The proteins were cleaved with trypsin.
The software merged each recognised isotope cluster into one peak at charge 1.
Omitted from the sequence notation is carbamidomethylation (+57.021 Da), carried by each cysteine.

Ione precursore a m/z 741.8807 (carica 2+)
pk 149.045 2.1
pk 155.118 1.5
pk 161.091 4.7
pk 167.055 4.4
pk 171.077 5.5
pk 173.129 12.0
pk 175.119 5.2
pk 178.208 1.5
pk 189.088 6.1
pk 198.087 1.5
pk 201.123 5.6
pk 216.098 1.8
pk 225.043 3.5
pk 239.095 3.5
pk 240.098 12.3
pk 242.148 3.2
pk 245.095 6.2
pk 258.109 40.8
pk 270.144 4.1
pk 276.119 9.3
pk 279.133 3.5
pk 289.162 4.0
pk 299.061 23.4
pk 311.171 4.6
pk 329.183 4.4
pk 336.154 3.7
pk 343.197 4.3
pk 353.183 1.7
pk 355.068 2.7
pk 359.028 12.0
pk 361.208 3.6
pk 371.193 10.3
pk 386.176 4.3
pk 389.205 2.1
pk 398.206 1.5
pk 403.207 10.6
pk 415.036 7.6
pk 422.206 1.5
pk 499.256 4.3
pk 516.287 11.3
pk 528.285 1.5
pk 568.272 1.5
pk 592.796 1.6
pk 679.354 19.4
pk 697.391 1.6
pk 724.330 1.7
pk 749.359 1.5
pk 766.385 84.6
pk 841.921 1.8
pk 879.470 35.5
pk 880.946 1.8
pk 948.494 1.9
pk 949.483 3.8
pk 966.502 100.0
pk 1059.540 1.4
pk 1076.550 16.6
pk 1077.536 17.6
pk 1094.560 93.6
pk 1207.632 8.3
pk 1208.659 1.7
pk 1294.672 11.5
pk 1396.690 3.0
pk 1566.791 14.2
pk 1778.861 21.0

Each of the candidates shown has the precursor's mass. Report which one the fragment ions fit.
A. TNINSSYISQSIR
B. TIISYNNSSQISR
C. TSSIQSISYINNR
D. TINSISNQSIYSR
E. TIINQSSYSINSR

Select C (TSSIQSISYINNR).

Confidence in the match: very strong
Peak assignments:
y8: 966.502
y9: 1094.560
y6: 766.385
b3-H2O: 258.109
y7: 879.470
y5: 679.354
y9-NH3: 1077.536
y9-H2O: 1076.550
internal SI-CO: 173.129
y11: 1294.672
y4: 516.287
y3: 403.207
b4-H2O: 371.193
b3: 276.119
y10: 1207.632
b2: 189.088
internal SI: 201.123
b2-H2O: 171.077
y1: 175.119
a2: 161.091
internal SIQ-H2O: 311.171
internal SIQ: 329.183
y3-NH3: 386.176
b5-H2O: 499.256
y2: 289.162
y8-NH3: 949.483
a4: 361.208
internal IQ: 242.148
b4: 389.205
y8-H2O: 948.494
internal QS: 216.098
y6-NH3: 749.359
internal QS-H2O: 198.087